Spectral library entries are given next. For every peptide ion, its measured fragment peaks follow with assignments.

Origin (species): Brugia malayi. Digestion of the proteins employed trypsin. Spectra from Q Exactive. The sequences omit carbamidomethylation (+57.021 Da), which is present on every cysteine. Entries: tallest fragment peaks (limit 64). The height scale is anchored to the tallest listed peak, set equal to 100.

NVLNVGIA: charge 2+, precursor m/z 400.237
BEGIN PEAKS
120.0809   92.01,
127.0864   13.18,
129.1023   28.47,
130.0863   15.85,
136.0757   27.69,
141.1020   18.98,
142.1228   6.82,
143.1179   27.27,
147.1127   21.48,
169.0968   14.39,
171.0764   7.02,
171.1126   19.22,
172.0714   7.60,
173.1284   13.00,
175.1187   13.26,
183.1127   7.83,
186.1237   100.00 a2,
187.1440   21.76,
197.1032   15.96,
203.1387   12.53 y2,
212.1025   8.44,
214.1186   82.15 b2,
214.1294   10.11,
215.1394   11.43,
226.1184   7.07,
228.1340   32.65,
241.1289   11.72,
241.6309   14.50,
242.1497   9.26 y3-H2O,
244.1651   23.68,
246.1558   6.95,
249.1231   12.40,
271.1399   22.82 internal-NVG,
277.1177   6.87,
282.1807   7.33,
285.1553   7.80,
298.1549   8.58,
299.1706   14.46,
309.1916   10.41 b3-H2O,
327.2022   35.26 b3,
345.2129   8.24,
367.1969   13.17,
384.1984   27.61,
384.2235   16.10 internal-LNVG,
441.2449   35.31 b4,
458.2350   14.55,
473.2721   7.17 y5,
484.2505   8.00,
487.2506   22.93,
522.2321   7.63,
535.2855   10.67,
538.2974   8.08,
540.3123   7.84 b5,
552.3130   10.27,
563.2827   11.65,
580.3083   25.31 b6-NH3,
585.3067   7.94,
586.3554   19.57 y6,
587.2776   8.16,
597.3362   19.40 b6,
600.3339   9.34,
624.3262   9.69,
652.3240   7.71,
687.4030   16.75
END PEAKS
How sure: strong

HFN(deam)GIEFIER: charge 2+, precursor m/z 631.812
BEGIN PEAKS
102.0550   3.25 E immonium,
104.0526   1.24,
110.0712   100.00 H immonium,
112.0868   2.97 R-NH3 immonium,
116.0705   3.61,
120.0805   16.19 F immonium,
129.1020   2.89,
130.0649   2.26,
130.0973   1.71,
136.0753   4.60,
138.0659   2.63,
143.1179   2.44 internal-GI-CO,
158.0919   2.61 y1-NH3,
166.0604   1.38,
171.1124   2.17 internal-GI,
172.0710   1.34,
173.0556   1.14 internal-N(deam)G,
175.1183   13.88 y1,
199.0712   1.31,
207.1234   1.20,
212.1171   8.48,
219.1115   1.58,
225.0972   1.19,
226.1792   3.46,
227.1024   1.16,
233.1640   1.73 internal-FI-CO,
235.1179   3.50,
240.1122   2.53,
243.1333   2.42 internal-IE,
244.0921   1.26,
257.1386   20.67 a2,
261.1587   1.27 internal-FI,
263.1013   1.22 internal-FN(deam),
268.1062   1.39,
269.1233   1.53,
277.1168   1.82 internal-EF,
285.1335   22.33 b2,
287.1342   3.29 y2-NH3,
291.1957   1.42,
300.1539   2.83 internal-GIE,
303.1440   1.39,
304.1611   2.56 y2,
369.1761   1.40,
382.1508   1.92 b3-H2O,
400.1602   4.32 b3,
406.4613   1.29,
428.0525   1.34,
511.7708   1.19,
563.2811   3.26 y9^2,
564.3126   4.09 y4,
570.2610   1.47 b5,
614.2994   2.44,
621.3661   1.35,
622.8062   2.49 parent-H2O^2,
693.3558   2.27 y5,
806.4325   1.54 y6,
810.3663   1.44,
846.3718   1.50 b7,
863.4586   13.89 y7,
960.4711   1.98 y8-H2O,
961.4581   4.10 y8-NH3,
974.5090   1.29,
978.4866   26.37 y8,
1125.5540   14.51 y9
END PEAKS
How sure: very strong